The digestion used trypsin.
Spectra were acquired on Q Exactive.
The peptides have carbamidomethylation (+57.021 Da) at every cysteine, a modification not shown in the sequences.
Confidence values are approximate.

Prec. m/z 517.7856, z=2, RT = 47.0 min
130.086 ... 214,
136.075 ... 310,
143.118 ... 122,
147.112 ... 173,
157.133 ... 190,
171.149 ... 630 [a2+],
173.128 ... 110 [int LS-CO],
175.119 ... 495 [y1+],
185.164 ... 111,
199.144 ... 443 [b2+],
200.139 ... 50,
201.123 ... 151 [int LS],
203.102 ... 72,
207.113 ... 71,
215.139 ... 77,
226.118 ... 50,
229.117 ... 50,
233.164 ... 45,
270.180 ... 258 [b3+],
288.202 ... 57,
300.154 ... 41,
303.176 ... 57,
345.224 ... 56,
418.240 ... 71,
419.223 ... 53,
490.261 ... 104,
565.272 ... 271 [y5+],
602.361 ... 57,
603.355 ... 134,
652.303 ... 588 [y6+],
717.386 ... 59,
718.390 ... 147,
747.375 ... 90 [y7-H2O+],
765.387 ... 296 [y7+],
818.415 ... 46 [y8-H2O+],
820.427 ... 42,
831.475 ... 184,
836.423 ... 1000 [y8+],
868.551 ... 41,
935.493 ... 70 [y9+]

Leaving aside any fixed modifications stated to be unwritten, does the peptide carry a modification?
Modifications to report: none.

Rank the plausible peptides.
VVALSGGFER
Assignment confidence: 0.99

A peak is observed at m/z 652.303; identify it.
That's y6+ at m/z 652.303, in other words the last 6 residues (SGGFER), charge 1+.

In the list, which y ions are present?
y1, y5, y6, y7, y8 and y9.